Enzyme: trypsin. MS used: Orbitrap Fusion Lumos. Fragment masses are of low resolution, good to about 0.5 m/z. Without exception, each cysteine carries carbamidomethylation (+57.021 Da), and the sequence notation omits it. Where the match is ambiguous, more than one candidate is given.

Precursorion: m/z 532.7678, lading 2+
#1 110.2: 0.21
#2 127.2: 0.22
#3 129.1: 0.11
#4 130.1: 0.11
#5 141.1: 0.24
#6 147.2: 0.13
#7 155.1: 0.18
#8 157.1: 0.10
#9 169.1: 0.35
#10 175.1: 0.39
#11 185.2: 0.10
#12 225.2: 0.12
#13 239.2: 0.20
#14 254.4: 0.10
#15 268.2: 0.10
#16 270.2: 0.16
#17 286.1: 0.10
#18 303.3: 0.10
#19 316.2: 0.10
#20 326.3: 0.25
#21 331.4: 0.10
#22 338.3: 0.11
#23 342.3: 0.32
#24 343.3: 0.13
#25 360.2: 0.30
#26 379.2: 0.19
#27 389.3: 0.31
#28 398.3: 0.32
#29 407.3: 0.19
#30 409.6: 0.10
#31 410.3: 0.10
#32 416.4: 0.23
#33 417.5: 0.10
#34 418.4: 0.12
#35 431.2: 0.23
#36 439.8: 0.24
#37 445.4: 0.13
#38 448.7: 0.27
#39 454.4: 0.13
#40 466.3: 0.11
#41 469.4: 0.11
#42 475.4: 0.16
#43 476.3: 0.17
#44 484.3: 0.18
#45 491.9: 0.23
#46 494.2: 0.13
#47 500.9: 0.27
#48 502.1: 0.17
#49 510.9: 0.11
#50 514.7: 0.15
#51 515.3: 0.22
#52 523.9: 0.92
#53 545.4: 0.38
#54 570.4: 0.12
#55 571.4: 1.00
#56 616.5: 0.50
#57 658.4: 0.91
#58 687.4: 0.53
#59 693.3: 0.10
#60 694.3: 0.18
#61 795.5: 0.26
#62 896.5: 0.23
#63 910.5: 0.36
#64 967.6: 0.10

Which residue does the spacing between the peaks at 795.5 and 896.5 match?
Delta = 101.0; match: threonine (T) (residue mass 101.0).

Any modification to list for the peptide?
No reportable modification.

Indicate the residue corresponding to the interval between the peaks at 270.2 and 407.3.
The observed gap, 137.1, agrees with the residue mass of histidine (H), 137.1.

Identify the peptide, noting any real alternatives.
PATHSPMPAR (confident)

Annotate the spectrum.
mz,ion
110.2,imm H
141.1,a2
157.1,y1-18
169.1,b2
175.1,y1
270.2,b3
379.2,a4
389.3,b4-18
398.3,y7^2
407.3,b4
476.3,b5-18
484.3,y9^2
523.9,p-18^2
571.4,y5
658.4,y6
795.5,y7
896.5,y8
967.6,y9

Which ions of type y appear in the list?
y1, y5, y6, y7, y8 and y9.

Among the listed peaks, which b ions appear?
b2, b3 and b4.

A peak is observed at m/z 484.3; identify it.
Peak at m/z 484.3, assigned y9^2: the last 9 residues (ATHSPMPAR), charge 2+.

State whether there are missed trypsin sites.
Zero missed sites.